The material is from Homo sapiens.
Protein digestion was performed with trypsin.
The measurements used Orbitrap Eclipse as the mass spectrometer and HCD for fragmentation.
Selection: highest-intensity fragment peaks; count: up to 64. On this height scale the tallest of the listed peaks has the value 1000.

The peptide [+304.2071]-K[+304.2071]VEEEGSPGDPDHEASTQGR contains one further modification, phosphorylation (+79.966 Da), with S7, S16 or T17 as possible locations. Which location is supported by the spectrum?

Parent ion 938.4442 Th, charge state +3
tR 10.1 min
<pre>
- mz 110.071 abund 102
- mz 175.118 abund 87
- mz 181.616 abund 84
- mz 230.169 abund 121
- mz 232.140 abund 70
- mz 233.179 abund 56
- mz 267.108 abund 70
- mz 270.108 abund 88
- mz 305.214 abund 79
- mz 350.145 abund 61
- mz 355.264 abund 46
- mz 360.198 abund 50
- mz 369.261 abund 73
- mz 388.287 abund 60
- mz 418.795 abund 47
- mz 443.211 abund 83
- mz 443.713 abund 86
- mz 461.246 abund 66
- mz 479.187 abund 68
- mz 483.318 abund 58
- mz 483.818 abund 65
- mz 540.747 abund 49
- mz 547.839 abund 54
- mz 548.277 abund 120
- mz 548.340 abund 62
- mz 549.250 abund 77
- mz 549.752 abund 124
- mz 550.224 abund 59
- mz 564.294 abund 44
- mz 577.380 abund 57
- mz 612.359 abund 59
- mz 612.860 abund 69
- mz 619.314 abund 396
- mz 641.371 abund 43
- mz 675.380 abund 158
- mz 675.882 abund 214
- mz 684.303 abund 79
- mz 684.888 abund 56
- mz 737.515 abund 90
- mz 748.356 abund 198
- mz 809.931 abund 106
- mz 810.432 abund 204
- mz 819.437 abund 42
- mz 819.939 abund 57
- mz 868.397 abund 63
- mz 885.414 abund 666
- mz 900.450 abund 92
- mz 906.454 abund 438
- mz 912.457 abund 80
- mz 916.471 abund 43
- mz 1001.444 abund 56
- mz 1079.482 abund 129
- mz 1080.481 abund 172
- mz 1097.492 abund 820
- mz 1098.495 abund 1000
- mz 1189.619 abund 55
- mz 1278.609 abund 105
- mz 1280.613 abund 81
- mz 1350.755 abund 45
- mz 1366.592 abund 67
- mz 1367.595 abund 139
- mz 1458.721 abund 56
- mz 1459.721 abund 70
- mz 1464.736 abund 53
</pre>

[+304.2071]-K[+304.2071]VEEEGS[+79.9663]PGDPDHEASTQGR, with S7 as the site. S7, not S16, is consistent with y6 at 619.314, y8 at 885.414 and y10 at 1097.492. S7 accounts for y6 at 619.314, y8 at 885.414 and y10 at 1097.492, which T17 cannot do.

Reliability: almost certain
Assigned peaks:
y10 13C 1098.50
y10 1097.49
y8 885.41
y6 619.31
b7-98^2+ 13C 675.88
b10-98^2+ 13C 810.43
y7 748.36
y10-18 13C 1080.48
b7-98^2+ 675.38
y10-18 1079.48
y5 548.28
b10-98^2+ 809.93
H immonium 110.07
b1 737.52
internal-PGD 270.11
y1 175.12
y8^2+ 13C 443.71
y8^2+ 443.21
tag ion 305.21
y10^2+ 549.25
b1^2+ 369.26
internal-HE 267.11
y2 232.14
b5^2+ 13C 612.86
internal-PDHE 479.19
y13 1366.59
y4 461.25
b3^2+ 13C 483.82
b4^2+ 13C 548.34
internal-PDH 350.15
internal-PDHEA 550.22
b5^2+ 612.36
b3^2+ 483.32
b4^2+ 547.84
y3 360.20
b2^2+ 418.80